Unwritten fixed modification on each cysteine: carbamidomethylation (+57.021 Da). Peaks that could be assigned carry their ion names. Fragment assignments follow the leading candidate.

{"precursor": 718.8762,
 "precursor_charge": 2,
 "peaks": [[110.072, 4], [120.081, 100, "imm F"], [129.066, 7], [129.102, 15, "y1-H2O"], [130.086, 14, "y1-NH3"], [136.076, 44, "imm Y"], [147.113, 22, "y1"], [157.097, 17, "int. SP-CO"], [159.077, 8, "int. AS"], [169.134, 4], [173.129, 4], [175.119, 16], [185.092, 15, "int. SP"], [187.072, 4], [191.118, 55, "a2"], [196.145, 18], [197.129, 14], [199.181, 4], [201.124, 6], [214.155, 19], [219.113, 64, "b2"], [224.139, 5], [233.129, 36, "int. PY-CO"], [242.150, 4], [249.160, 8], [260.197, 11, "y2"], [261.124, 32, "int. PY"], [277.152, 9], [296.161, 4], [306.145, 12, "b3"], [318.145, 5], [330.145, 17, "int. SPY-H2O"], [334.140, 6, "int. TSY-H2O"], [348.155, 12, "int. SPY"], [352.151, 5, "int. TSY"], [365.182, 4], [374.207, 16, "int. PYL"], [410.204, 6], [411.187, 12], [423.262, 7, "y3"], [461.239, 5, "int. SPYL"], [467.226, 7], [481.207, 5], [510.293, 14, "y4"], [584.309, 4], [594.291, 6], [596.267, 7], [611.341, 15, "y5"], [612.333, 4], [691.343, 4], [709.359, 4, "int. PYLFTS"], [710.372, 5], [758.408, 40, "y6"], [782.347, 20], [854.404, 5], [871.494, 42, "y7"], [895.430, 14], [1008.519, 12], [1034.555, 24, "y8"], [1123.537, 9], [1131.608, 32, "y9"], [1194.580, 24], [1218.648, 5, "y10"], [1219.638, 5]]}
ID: FASPYLFTSYIK (99%)
Mods: none | Elemental formula: C72H101N13O18 | Precursor mass error: -0.6 ppm | Bonds covered: 10 of 11 | Order taken from the database: F1-A2

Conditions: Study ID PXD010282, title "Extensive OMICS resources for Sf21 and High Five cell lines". The study covers Spodoptera frugiperda and Trichoplusia ni. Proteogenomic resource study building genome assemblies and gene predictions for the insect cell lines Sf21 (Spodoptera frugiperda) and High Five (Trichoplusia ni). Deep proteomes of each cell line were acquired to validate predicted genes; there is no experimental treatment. Conditions of this sample: strain: Sf21; material: cells; extract: tryptic peptides, high pH reversed-phase prefractionated; method: MaxQuant Andromeda peak list, HCD FTMS. Protease for the digest: trypsin. These are deconvoluted peaks, so an ion of higher charge, the precursor included, can appear at its 1+ m/z.